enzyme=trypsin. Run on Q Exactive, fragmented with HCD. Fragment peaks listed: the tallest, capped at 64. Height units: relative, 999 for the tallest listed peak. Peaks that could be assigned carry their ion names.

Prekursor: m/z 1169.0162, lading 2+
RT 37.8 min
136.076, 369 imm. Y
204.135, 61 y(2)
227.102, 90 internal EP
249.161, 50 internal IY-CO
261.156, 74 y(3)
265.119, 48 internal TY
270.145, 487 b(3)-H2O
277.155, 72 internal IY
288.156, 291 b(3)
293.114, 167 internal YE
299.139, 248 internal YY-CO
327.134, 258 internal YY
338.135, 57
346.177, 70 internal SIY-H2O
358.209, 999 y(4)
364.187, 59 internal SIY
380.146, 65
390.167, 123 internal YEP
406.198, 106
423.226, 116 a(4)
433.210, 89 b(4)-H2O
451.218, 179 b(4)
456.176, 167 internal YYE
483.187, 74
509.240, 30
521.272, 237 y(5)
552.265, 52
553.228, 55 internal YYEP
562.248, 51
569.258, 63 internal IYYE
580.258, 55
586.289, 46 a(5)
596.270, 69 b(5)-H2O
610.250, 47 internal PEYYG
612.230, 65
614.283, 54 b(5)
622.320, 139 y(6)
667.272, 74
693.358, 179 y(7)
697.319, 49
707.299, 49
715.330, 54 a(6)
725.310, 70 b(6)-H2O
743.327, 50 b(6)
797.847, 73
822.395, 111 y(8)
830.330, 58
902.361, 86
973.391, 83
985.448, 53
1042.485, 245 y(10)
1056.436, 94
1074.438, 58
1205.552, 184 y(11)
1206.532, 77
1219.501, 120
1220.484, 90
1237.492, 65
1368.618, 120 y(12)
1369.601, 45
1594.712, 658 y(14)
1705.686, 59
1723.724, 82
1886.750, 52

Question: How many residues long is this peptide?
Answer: Residues: 20.

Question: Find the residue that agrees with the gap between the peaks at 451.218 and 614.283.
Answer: The spacing comes out at 163.065. That corresponds to tyrosine (Y), residue mass 163.063.

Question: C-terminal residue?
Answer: Lysine, symbol K.

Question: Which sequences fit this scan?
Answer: SSIYYEPEYYGYEATYPGGK (almost certain, 99%)